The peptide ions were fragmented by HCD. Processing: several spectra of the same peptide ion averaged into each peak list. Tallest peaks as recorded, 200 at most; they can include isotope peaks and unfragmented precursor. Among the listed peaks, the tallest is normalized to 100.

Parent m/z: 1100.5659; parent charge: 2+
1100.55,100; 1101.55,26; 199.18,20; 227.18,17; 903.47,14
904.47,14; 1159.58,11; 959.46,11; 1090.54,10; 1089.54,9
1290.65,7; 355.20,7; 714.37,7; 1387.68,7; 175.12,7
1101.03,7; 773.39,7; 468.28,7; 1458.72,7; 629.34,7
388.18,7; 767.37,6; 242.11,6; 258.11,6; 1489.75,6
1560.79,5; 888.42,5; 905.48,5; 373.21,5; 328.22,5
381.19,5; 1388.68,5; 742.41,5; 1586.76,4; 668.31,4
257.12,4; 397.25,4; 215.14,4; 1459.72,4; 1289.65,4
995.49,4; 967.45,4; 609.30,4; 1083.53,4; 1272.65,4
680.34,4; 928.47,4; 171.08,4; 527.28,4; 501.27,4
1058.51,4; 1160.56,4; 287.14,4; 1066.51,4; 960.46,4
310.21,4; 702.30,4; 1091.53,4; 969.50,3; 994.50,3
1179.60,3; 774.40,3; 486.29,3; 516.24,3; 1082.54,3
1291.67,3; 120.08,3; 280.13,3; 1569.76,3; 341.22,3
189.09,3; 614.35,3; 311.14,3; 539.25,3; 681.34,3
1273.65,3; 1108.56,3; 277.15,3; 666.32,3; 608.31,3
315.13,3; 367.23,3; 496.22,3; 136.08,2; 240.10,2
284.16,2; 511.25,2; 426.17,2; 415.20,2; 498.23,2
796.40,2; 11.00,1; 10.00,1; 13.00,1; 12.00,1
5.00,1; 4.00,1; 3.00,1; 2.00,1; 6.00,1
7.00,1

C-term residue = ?
Phenylalanine (F)

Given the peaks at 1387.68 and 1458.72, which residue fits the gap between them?
The gap is 71.04, which matches alanine (A), residue mass 71.04.

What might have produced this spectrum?
IITSAQQADITVADGSHVINF 0.99

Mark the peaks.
{"280.13": "y2", "629.34": "y5", "773.39": "y7", "888.42": "y8", "959.46": "y9", "1058.51": "y10", "1159.58": "y11", "1272.65": "y12", "1387.68": "y13", "1458.72": "y14", "1586.76": "y15", "227.18": "b2", "328.22": "b3", "486.29": "b5", "614.35": "b6", "742.41": "b7", "928.47": "b9", "1569.76": "y15-NH3", "310.21": "b3-H2O", "397.25": "b4-H2O", "468.28": "b5-H2O", "199.18": "a2", "1100.55": "precursor++", "287.14": "int(SAQ)", "315.13": "int(QAD)", "373.21": "int(ITSA)", "381.19": "int(GSHV)", "388.18": "int(TSAQ)", "415.20": "int(SAQQ)", "120.08": "imm. F", "774.40": "y7 isotope", "960.46": "y9 isotope", "1273.65": "y12 isotope", "1388.68": "y13 isotope", "1459.72": "y14 isotope"}